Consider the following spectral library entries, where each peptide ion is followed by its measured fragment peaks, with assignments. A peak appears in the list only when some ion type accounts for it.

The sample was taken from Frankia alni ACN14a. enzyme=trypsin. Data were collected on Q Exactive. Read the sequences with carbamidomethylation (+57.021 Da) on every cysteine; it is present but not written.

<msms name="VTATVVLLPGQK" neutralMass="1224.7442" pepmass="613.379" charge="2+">
<mz_values>86.0971 129.1024 145.0976 147.1132 155.0818 173.0925 173.1286 183.1130 199.1437 201.1234 254.1499 256.1298 258.1439 274.1396 282.1808 283.1397 300.1919 332.1937 355.1975 371.2293 373.2077 411.2376 429.2458 454.2668 472.2783 542.3300 655.4153 754.4824 853.5535 954.5992 1025.6350</mz_values>
<intensity_values>232 96 43 45 37 106 282 325 47 265 244 91 44 42 36 104 39 44 236 45 76 40 1000 91 47 193 203 334 125 88 104</intensity_values>
<label>"imm. L/I" "y1-H2O" "int TA-CO" "y1" "int PG" "int TA" "a2" "b2-H2O" "int VV" "b2" "b3-H2O" "int TAT-H2O" "y2-NH3" "int TAT" "int TVV-H2O" "int PGQ" "int TVV" "y3" "b4-H2O" "int ATVV" "b4" "y4-H2O" "y4" "b5-H2O" "b5" "y5" "y6" "y7" "y8" "y9" "y10"</label>
</msms>
Conf.: 0.99